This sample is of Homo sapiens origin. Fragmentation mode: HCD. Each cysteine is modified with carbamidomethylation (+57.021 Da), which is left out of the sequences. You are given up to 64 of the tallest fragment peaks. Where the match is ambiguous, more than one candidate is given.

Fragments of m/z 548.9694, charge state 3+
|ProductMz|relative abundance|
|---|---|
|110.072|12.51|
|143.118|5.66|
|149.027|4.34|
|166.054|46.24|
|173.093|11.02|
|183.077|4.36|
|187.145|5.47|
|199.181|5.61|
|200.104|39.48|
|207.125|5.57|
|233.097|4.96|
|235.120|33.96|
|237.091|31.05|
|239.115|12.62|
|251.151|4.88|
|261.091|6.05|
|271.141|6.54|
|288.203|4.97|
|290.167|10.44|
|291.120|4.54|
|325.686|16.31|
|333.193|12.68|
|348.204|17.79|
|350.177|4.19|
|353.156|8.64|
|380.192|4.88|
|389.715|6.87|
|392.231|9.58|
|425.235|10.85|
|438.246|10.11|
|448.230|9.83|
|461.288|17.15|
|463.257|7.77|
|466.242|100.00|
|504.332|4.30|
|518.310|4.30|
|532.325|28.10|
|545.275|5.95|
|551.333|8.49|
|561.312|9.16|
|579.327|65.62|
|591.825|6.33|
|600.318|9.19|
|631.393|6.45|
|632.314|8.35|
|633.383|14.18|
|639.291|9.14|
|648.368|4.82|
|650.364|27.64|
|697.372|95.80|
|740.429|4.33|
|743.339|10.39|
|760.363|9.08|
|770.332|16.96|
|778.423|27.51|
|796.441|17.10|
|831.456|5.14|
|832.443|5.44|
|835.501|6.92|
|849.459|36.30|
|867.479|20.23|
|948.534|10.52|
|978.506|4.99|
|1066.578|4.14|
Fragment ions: 166.054 (y1+); 237.091 (y2+); 350.177 (y3+); 463.257 (y4+); 600.318 (y5+); 697.372 (y6+); 796.441 (y7+); 867.479 (y8+); 1066.578 (y10+); 239.115 (b2+); 353.156 (b3+); 466.242 (b4+); 579.327 (b5+); 290.167 (b5++); 650.364 (b6+); 325.686 (b6++); 778.423 (b7+); 389.715 (b7++); 849.459 (b8+); 425.235 (b8++); 948.534 (b9+); 591.825 (b11++); 648.368 (b12++); 740.429 (b14++); 173.093 (y2-CH4SO+); 978.506 (y9-NH3+); 448.230 (b4-H2O+); 561.312 (b5-H2O+); 831.456 (b8-H2O+); 438.246 (a4+); 551.333 (a5+); 200.104 (int(AQ)); 207.125 (int(PH-CO)); 235.120 (int(PH)); 251.151 (int(HI)); 271.141 (int(AQA)); 348.204 (int(PHI)); 461.288 (int(PHIL)); 532.325 (int(PHILA)); 110.072 (immonium H)
Candidate peptides: {"HTNIIAQAVPHILAM(ox)": "99%"}
Chemical formula: C73H121N21O20S | Monoisotopic mass: 1643.8817 Da | Matched intensity: 82% | Protein match: Ran-binding protein 6 (RANBP6, O60518) | Position in protein: 305-319 | Neutral mass: 1643.886 Da